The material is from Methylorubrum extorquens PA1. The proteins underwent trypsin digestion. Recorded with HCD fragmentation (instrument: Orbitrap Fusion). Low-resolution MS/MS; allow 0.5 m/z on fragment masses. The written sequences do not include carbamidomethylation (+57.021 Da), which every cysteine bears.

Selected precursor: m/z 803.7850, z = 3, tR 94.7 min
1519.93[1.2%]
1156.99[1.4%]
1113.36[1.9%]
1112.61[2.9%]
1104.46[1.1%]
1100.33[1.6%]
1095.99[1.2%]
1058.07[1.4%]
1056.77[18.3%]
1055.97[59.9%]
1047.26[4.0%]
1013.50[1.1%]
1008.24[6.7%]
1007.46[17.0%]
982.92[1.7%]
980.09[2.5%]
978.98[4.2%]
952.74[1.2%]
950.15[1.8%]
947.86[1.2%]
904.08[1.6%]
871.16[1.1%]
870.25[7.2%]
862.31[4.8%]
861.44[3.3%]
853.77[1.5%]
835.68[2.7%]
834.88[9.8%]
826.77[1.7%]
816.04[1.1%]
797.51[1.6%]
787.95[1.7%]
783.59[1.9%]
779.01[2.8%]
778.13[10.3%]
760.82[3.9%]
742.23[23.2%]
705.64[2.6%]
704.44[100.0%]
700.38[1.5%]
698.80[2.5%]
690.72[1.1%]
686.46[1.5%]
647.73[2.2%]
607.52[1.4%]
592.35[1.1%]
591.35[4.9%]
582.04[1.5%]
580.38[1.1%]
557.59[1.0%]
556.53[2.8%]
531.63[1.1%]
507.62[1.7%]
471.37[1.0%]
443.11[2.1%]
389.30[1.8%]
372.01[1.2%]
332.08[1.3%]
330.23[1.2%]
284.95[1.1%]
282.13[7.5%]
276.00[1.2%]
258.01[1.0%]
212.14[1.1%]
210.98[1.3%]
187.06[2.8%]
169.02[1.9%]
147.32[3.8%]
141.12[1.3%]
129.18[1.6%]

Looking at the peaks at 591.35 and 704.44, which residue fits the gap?
Observed 113.09, residue mass 113.08, matched to leucine or isoleucine (L/I).

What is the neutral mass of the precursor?
2408.333 Da [(m/z − 1.00728) × 3].

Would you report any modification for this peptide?
No, there is none to report.

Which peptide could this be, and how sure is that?
VSLPGGCAIGTRPVNLLIMALEK
Estimated confidence: 99%

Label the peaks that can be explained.
y1 at 147.32, y5 at 591.35, y6 at 704.44, y14++ at 778.13, y15++ at 834.88, y16++ at 870.25, y18++ at 978.98, y19++ at 1007.46, y20++ at 1055.97, y21++ at 1112.61, b2 at 187.06, b3-H2O at 282.13, b8 or y21+++ at 742.23, y5 iso1 at 592.35

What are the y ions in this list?
y1, y5, y6, y14, y15, y16, y18, y19, y20 and y21.

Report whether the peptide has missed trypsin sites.
No missed sites.